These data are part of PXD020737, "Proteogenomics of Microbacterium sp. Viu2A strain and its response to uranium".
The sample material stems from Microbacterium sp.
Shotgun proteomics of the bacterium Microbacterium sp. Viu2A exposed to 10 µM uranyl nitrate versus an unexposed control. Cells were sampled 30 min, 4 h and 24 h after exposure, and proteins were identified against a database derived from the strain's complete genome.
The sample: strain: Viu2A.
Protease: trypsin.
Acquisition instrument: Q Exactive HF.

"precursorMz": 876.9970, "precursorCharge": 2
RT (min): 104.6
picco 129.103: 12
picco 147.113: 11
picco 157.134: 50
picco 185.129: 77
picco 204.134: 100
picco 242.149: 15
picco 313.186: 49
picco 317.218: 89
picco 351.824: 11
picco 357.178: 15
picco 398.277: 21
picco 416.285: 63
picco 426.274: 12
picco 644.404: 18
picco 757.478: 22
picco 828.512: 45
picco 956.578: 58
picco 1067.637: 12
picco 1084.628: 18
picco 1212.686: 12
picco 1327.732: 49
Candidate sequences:
1) ALAGLDQQQALEVVLGK	0.99
Modifications: none
Monoisotopic mass: 1751.9781 Da
Intensity explained: 97%
Protein match: Transcription termination factor Rho (rho, A0A4Y4B8I8)
Location: 587-603
Observed mass: 1751.979 Da
Residues whose order the peaks leave open: A1-L2, A3-G4, E12-V13
Peak annotations: [(204.134, "y2"), (317.218, "y3"), (185.129, "b2"), (416.285, "y4"), (956.578, "y9"), (157.134, "a2"), (1327.732, "y12"), (313.186, "b4"), (828.512, "y8"), (757.478, "y7"), (398.277, "y4-18"), (1084.628, "y10"), (644.404, "y6"), (357.178, "internal LDQ"), (242.149, "internal LAG"), (1212.686, "y11"), (129.103, "y1-18"), (426.274, "b5"), (147.113, "y1")]